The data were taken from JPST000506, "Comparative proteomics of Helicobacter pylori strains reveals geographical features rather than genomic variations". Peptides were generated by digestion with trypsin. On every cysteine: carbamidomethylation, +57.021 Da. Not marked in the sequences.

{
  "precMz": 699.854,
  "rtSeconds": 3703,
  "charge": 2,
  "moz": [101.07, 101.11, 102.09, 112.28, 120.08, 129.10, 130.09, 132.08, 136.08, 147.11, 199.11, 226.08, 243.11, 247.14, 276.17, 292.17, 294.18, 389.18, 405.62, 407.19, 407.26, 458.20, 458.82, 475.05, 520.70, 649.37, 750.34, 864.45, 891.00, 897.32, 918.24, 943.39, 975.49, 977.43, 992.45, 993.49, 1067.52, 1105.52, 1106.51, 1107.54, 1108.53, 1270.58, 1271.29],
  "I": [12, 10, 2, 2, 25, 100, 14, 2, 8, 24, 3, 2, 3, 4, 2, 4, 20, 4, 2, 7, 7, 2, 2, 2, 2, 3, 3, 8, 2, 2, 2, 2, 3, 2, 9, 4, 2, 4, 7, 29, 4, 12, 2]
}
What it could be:
* KYDQSQNQLFK: high, 99%
Mods: none; Formula: C62H95N17O20; Theoretical neutral mass: 1397.6939 Da; Share of listed intensity explained: 85%; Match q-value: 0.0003; Species: Helicobacter pylori
Peak annotations: 101.07 Imm-Q, 101.11 a1, 120.08 Imm-F, 129.10 y1-H2O, 130.09 y1-NH3, 136.08 Imm-Y, 147.11 y1, 243.11 int. QN, 292.17 b2, 294.18 y2, 389.18 b3-H2O, 407.19 b3, 407.26 y3, 458.20 int. QSQN, 649.37 y5, 750.34 b6, 864.45 y7, 975.49 y8-NH3, 992.45 b8, 1105.52 b9, 1107.54 y9, 1270.58 y10